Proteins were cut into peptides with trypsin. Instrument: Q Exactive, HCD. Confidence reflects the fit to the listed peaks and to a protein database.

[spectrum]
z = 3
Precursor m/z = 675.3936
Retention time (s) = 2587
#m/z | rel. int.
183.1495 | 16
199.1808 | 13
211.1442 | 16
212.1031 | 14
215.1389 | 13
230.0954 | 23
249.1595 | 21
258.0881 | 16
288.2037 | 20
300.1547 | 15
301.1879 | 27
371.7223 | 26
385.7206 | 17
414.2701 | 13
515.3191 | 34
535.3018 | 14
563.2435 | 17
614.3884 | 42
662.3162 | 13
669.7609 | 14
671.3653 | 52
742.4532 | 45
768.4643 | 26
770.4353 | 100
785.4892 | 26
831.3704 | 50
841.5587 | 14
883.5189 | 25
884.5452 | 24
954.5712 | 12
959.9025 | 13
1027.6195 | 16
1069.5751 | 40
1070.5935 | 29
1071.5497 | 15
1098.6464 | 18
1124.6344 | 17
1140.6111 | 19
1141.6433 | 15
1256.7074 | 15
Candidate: MLRGVNVLADAVK[Carbamyl]VTLGPK [90%]
Modifications: carbamylation on K13
Chemical formula: C89H158N26O25S
Calculated monoisotopic mass: 2023.1612 Da
Mass error: -1.1 ppm
Matched intensity: 56%
Backbone bonds with an ion: 10 of 18
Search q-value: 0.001
Measured neutral mass: 2023.159 Da
Explained peaks: {"770.4353": "b7", "671.3653": "b6", "614.3884": "y6", "1069.5751": "b10", "515.3191": "y5", "301.1879": "y3", "768.4643": "y7-NH3", "785.4892": "y7", "883.5189": "b8", "884.5452": "y8", "249.1595": "y5-H2O++", "1140.6111": "b11", "1124.6344": "y11-NH3", "385.7206": "b7++", "300.1547": "int. LAD", "1141.6433": "y11", "535.3018": "b10++", "414.2701": "y4", "215.1389": "int. TL"}